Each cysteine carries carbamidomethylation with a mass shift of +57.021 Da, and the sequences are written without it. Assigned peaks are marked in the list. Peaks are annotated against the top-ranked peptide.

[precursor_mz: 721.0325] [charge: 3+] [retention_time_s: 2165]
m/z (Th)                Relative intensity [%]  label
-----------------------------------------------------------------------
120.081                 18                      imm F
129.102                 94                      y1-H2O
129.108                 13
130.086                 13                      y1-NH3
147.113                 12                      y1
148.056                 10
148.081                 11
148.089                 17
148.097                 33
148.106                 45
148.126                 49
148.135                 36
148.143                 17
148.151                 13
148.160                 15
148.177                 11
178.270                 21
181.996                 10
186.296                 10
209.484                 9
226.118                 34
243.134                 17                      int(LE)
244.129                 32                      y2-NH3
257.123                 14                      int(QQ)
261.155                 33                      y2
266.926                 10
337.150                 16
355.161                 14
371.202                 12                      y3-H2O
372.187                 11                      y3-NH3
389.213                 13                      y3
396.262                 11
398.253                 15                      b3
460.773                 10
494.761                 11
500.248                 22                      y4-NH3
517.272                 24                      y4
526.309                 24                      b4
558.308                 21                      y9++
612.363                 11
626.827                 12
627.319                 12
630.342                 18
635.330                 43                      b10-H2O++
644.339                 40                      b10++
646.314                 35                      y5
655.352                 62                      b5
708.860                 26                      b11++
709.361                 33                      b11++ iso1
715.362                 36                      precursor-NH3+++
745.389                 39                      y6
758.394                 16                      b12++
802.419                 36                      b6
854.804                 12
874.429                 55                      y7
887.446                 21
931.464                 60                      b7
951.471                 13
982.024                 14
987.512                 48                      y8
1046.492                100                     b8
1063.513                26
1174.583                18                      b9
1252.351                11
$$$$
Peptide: RLQQEFEDKLEVEQQNK, 99%
Modified residues: none | Formula: C92H149N27O33 | Precursor error: -2.5 ppm | Explained intensity: 64% | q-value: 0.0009 | Source protein: Unconventional myosin-XVIIIa (MYO18A, Q92614) | Position in protein: 1388-1404 | Order taken from the database: R1-Q3

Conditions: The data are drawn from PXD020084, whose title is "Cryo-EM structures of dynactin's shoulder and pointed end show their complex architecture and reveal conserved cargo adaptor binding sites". Sample from Homo sapiens. Structural study of the dynactin complex combining cryo-EM with crosslinking mass spectrometry to build models of the shoulder and pointed end. Purified dynactin was crosslinked with BS3, digested, and crosslinked peptides were enriched by strong cation exchange and size exclusion chromatography fractionation before LC-MS/MS; crosslinks support subunit assignment. Purified dynactin crosslinked with BS3, acetone precipitated, reduced, alkylated, Lys-C/trypsin digested; crosslinks enriched by SCX or peptide SEC fractionation; nanoLC on 50 cm EASY-Spray column, Orbitrap Fusion Lumos data-dependent acquisition. The sample: run type: fraction series; material: purified dynactin complex from brain; treatment: BS3 crosslinking; dose: 1.5 mM BS3; time: 2 hours crosslinking at 4 °C; extract: strong cation exchange crosslink enrichment; fraction: SCX fractions 22-23. Protease: trypsin. Spectra were acquired on Orbitrap Fusion Lumos.